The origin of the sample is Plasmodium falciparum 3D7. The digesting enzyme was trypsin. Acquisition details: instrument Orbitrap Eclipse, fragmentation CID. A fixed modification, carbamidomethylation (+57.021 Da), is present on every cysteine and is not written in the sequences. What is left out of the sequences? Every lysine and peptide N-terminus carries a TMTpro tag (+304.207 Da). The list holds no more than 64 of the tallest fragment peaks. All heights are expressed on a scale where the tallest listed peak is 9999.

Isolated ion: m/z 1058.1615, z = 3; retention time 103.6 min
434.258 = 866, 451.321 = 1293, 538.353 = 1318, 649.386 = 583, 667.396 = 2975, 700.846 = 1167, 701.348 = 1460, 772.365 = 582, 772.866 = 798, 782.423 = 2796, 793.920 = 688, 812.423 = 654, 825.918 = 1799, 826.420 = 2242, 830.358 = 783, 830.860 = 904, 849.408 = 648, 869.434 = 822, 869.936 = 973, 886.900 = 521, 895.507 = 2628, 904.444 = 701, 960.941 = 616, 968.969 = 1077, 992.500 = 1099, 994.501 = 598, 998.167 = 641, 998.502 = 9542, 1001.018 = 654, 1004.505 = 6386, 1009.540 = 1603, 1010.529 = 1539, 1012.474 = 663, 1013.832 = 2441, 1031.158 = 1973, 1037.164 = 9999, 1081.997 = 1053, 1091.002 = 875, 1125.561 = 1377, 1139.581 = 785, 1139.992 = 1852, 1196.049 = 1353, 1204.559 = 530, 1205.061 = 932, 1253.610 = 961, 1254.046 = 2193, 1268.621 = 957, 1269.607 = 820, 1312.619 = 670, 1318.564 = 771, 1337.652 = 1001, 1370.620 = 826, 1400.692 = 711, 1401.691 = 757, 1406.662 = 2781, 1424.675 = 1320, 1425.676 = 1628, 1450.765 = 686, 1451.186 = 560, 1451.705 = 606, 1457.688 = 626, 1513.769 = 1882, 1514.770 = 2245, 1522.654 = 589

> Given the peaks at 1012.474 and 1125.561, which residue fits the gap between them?
Gap: 113.087 | Match: leucine or isoleucine (L/I) | Residue mass: 113.084

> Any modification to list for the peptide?
Yes, as follows: oxidation on M5 and phosphorylation on S13.

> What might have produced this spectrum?
1) EGPNM(ox)YIQFLHSS(ph)EEDIDESK	95%

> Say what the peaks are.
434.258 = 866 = b1+, 451.321 = 1293 = y1+, 538.353 = 1318 = y2+, 649.386 = 583 = y3-H2O+, 667.396 = 2975 = y3+, 700.846 = 1167 = unassigned, 701.348 = 1460 = unassigned, 772.365 = 582 = unassigned, 772.866 = 798 = unassigned, 782.423 = 2796 = y4+, 793.920 = 688 = unassigned, 812.423 = 654 = unassigned, 825.918 = 1799 = b11++, 826.420 = 2242 = b11++ isotope, 830.358 = 783 = y11++, 830.860 = 904 = y11++ isotope, 849.408 = 648 = b5+, 869.434 = 822 = b12++, 869.936 = 973 = b12++ isotope, 886.900 = 521 = y12++, 895.507 = 2628 = y5+, 904.444 = 701 = unassigned, 960.941 = 616 = unassigned, 968.969 = 1077 = unassigned, 992.500 = 1099 = unassigned, 994.501 = 598 = unassigned, 998.167 = 641 = unassigned, 998.502 = 9542 = unassigned, 1001.018 = 654 = unassigned, 1004.505 = 6386 = unassigned, 1009.540 = 1603 = unassigned, 1010.529 = 1539 = y6+, 1012.474 = 663 = b6+, 1013.832 = 2441 = unassigned, 1031.158 = 1973 = unassigned, 1037.164 = 9999 = unassigned, 1081.997 = 1053 = unassigned, 1091.002 = 875 = unassigned, 1125.561 = 1377 = b7+, 1139.581 = 785 = y7+, 1139.992 = 1852 = unassigned, 1196.049 = 1353 = unassigned, 1204.559 = 530 = b18-H3PO4++, 1205.061 = 932 = b18-H3PO4++ isotope, 1253.610 = 961 = b8+, 1254.046 = 2193 = unassigned, 1268.621 = 957 = y8+, 1269.607 = 820 = unassigned, 1312.619 = 670 = unassigned, 1318.564 = 771 = unassigned, 1337.652 = 1001 = y9-H3PO4+, 1370.620 = 826 = unassigned, 1400.692 = 711 = b9+, 1401.691 = 757 = b9+ isotope, 1406.662 = 2781 = unassigned, 1424.675 = 1320 = y10-H3PO4+, 1425.676 = 1628 = y10-H3PO4+ isotope, 1450.765 = 686 = unassigned, 1451.186 = 560 = unassigned, 1451.705 = 606 = unassigned, 1457.688 = 626 = unassigned, 1513.769 = 1882 = b10+, 1514.770 = 2245 = b10+ isotope, 1522.654 = 589 = y10+

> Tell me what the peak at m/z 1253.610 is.
At m/z 1253.610 the ion is b8+, which denotes the first 8 residues (EGPNMYIQ), charge 1+.

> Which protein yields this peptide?
DNA-directed RNA polymerase subunit (PF3D7_0318200, O77375), residues 213 to 233.

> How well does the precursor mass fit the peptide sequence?
Using the theoretical m/z of 1058.1608, one obtains an error of +0.7 ppm.

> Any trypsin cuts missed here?
No.